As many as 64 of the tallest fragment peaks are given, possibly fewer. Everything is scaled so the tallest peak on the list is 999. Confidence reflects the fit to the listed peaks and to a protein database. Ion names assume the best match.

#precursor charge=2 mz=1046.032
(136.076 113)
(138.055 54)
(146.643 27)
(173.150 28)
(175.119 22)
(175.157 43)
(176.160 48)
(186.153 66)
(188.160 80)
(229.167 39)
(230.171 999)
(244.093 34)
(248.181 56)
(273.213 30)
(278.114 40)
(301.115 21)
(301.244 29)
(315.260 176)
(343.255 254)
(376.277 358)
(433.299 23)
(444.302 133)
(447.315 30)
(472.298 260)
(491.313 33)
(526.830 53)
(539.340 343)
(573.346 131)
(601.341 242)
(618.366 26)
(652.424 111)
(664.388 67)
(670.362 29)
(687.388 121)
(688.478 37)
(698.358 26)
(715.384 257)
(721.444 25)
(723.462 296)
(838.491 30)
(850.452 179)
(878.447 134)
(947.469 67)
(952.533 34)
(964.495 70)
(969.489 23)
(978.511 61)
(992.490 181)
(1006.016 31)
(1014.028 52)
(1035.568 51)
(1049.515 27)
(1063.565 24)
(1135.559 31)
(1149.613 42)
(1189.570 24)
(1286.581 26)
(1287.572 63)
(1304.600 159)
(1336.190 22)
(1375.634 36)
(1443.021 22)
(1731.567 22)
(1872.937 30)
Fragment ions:
376.277	y1 +K(tmt)
539.340	y2 +Y
652.424	y3 +L
723.462	y4 +A
838.491	y5 +D
952.533	y6 +N
343.255	b1 +(tmt)-L
472.298	b2 +E
601.341	b3 +E
715.384	b4 +N
878.447	b5 +Y
992.490	b6 +N
1035.568	y7-CH4SO
1149.613	y8-CH4SO
698.358	b4-NH3
1189.570	b8-CH4SO
1304.600	b9-CH4SO
1375.634	b10-CH4SO
315.260	a1
444.302	a2
573.346	a3
687.388	a4
850.452	a5
964.495	a6
1014.028	precursor-CH4SO^2+
244.093	internal EN
278.114	internal NY
301.115	internal NDA
136.076	imm(Y)
230.171	tag ion
Best match: (tmt)-LEENYNM(ox)NDALYK(tmt) (prob. 99%)
Theoretical neutral mass: 2090.0396 Da | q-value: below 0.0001 | Order not shown by the fragments: none

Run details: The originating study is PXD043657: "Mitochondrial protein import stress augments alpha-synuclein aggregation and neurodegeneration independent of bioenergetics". The specimen is from Mus musculus. Sample details: material: spinal cord, Triton X-100 insoluble fraction; extract: 0.5% Triton X-100 insoluble fraction. Proteins were proteolysed with trypsin. Instrument | Orbitrap Fusion Lumos.